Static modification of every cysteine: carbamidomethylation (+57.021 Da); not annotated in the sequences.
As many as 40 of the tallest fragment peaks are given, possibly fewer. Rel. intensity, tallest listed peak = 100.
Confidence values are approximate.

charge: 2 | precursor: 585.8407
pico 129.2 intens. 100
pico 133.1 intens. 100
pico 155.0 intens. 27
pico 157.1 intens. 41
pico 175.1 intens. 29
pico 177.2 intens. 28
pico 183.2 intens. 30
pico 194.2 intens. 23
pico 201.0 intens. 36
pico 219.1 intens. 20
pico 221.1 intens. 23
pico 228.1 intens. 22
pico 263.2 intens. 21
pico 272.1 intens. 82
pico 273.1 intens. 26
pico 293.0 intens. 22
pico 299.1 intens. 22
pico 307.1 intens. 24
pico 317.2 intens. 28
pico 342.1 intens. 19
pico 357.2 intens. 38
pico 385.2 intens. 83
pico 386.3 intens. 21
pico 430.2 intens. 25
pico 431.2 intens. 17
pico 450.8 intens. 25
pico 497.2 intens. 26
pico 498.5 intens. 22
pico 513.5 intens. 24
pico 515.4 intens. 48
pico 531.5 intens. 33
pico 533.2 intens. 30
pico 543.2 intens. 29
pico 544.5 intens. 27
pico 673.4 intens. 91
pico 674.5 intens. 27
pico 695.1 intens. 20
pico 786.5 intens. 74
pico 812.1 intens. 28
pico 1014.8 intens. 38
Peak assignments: y3 at 317.2, y4 at 430.2, y5 at 544.5, y6 at 673.4, y7 at 786.5, b1 at 157.1, b2 at 272.1, b3 at 385.2, y3-18 at 299.1, a1 at 129.2, a3 at 357.2, b3 isotope at 386.3, y6 isotope at 674.5
Putative peptide: [+43.0058]-IDLLENLVAK
ID confidence: fairly confident, 90%
Next best: none found
Modified residues: carbamylation on the N-terminus
Chemical formula: C52H91N13O17
Theoretical neutral mass: 1169.6656 Da
Backbone bonds with an ion: 7 of 9
Species: Methylorubrum extorquens
Residues the ladder does not order: V8-K10

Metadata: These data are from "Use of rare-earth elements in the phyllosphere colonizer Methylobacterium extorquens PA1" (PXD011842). The sample under study is from Methylorubrum extorquens PA1. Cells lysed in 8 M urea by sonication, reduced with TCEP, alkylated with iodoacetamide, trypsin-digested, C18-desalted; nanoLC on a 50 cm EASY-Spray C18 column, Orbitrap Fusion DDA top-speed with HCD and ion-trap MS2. Conditions of this sample: strain: PA1; material: bacterial cells. Peptides were generated by digestion with trypsin. The measurements used Orbitrap Fusion as the mass spectrometer and HCD for fragmentation. MS2 resolution: low (0.5 m/z tolerance).